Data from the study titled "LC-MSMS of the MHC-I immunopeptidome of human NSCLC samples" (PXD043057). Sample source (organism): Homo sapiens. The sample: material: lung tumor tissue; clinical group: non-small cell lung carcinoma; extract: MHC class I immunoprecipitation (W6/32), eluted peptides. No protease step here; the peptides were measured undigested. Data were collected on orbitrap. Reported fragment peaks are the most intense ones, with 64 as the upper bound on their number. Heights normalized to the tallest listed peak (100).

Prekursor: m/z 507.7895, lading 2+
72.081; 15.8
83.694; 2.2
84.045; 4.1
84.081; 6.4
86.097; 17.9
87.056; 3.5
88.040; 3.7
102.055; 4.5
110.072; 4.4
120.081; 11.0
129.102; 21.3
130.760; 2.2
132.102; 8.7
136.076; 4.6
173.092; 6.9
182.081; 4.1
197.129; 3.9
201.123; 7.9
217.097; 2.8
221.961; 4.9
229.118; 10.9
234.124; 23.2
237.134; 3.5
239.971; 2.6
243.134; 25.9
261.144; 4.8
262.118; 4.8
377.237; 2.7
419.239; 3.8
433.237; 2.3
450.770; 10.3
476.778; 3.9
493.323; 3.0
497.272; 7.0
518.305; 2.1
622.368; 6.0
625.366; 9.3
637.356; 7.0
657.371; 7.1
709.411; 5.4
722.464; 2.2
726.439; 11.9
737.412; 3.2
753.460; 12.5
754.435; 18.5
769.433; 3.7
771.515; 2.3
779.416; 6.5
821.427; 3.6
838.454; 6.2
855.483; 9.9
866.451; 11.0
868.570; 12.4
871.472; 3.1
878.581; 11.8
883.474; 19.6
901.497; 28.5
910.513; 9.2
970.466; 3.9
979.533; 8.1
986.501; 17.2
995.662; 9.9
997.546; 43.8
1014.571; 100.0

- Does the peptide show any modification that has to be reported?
  No.

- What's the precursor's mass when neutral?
  1013.564 Da, calculated as (m/z − 1.00728) × 2.

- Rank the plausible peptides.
  NFKKHVEL, probability 0.99

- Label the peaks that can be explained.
    72.081 imm V
  84.045 imm E-H2O
  84.081 imm K-NH3
  86.097 imm L/I
  87.056 a1
  102.055 imm E
  110.072 imm H
  120.081 imm F
  132.102 y1
  234.124 a2
  243.134 y2-H2O
  261.144 y2
  262.118 b2
  377.237 y6^2
  433.237 b7-H2O^2
  450.770 y7^2
  493.323 internal KKHV
  497.272 y4
  518.305 b4
  625.366 y5
  637.356 b5-H2O
  726.439 a6
  737.412 b6-NH3
  753.460 y6
  754.435 b6
  855.483 a7
  866.451 b7-NH3
  883.474 b7
  1014.571 parent